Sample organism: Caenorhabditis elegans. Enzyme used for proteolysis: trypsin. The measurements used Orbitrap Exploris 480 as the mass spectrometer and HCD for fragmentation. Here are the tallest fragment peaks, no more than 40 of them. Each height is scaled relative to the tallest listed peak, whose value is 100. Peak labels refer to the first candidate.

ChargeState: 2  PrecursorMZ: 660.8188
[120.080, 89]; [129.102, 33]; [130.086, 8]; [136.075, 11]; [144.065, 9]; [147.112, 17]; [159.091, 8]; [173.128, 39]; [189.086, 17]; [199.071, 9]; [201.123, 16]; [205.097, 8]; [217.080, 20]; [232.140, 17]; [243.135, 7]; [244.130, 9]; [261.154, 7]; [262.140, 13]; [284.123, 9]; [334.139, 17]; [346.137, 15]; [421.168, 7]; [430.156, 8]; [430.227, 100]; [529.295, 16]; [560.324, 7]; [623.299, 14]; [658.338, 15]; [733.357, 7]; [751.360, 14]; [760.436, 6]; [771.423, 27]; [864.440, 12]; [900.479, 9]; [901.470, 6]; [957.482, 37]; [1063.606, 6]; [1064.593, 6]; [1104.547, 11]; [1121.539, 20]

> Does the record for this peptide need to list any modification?
None to report.

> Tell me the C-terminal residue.
K, that is, lysine.

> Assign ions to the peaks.
147.112 [y1]; 262.140 [y2]; 430.227 [y4]; 529.295 [y5]; 658.338 [y6]; 771.423 [y7]; 957.482 [y9]; 1104.547 [y10]; 217.080 [b2]; 421.168 [b4]; 129.102 [y1-H2O]; 130.086 [y1-NH3]; 244.130 [y2-H2O]; 199.071 [b2-H2O]; 346.137 [b3-H2O]; 189.086 [a2]; 205.097 [internal-FG]; 284.123 [internal-PAD]; 334.139 [internal-FGE]; 120.080 [immonium F]

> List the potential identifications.
DTFGELEVPADK (confidence 99%)